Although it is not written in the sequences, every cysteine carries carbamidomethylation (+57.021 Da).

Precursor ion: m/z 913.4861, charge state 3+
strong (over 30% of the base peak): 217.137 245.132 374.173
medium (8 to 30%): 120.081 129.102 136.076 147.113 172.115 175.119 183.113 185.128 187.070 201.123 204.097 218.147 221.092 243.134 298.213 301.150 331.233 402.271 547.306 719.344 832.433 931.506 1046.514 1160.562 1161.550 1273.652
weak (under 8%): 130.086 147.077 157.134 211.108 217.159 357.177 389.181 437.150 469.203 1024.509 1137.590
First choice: MIEVQGTAEGAPFSHEELLALLALAK, 60% or other, 40%
Measured neutral mass: 2737.436 Da
Identified fragments: 147.113 y1, 218.147 y2, 331.233 y3, 402.271 y4, 245.132 b2, 374.173 b3, 129.102 y1-H2O, 130.086 y1-NH3, 201.123 y2-NH3, 217.137 a2, 157.134 LA-CO internal, 185.128 LA internal, 187.070 EG internal, 243.134 IE internal, 298.213 LLA internal, 357.177 EVQ internal, 120.081 immonium F

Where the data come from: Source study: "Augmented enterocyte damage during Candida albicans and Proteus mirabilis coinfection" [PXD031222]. Species listed for the study: Candida albicans and Proteus mirabilis HI4320. The sample: strain: HI4320; medium: KBM cell culture medium; treatment: none (unconditioned medium); time: 5 h. The peptides result from digestion with trypsin. The experiment used Q Exactive HF as its mass spectrometer.